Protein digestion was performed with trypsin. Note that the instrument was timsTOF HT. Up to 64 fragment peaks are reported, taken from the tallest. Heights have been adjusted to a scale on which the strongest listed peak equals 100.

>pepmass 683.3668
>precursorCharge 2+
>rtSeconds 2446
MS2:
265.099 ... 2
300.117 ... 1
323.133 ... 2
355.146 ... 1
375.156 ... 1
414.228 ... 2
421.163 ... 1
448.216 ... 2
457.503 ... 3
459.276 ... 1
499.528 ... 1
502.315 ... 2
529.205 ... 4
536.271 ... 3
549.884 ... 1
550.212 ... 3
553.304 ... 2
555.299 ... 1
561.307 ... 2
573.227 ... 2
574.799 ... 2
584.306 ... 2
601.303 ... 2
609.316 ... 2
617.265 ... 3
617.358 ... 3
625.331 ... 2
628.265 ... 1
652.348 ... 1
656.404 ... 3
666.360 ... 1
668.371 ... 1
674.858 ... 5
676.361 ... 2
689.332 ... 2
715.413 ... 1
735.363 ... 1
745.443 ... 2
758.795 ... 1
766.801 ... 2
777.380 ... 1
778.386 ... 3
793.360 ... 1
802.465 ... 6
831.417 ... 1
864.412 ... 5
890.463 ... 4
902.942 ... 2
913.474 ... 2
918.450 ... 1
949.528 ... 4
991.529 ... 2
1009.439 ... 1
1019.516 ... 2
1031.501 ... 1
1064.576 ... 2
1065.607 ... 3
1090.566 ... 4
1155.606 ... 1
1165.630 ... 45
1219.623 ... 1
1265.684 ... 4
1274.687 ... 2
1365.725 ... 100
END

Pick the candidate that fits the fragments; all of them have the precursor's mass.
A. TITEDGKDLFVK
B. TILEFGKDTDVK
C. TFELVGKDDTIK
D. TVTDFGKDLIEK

It is D, TVTDFGKDLIEK. How many b and y ions does each candidate match? 1 for A, 1 for B, 2 for C and 10 for D.

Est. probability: 99%
Peak labels:
448.22	int. DFGK
502.32	y4
574.80	y10-NH3++
601.30	b11-H2O++
617.36	y5
674.86	p-NH3++
745.44	y6
802.47	y7
864.41	b8
949.53	y8
1064.58	y9
1090.57	b10
1165.63	y10
1219.62	b11
1365.73	p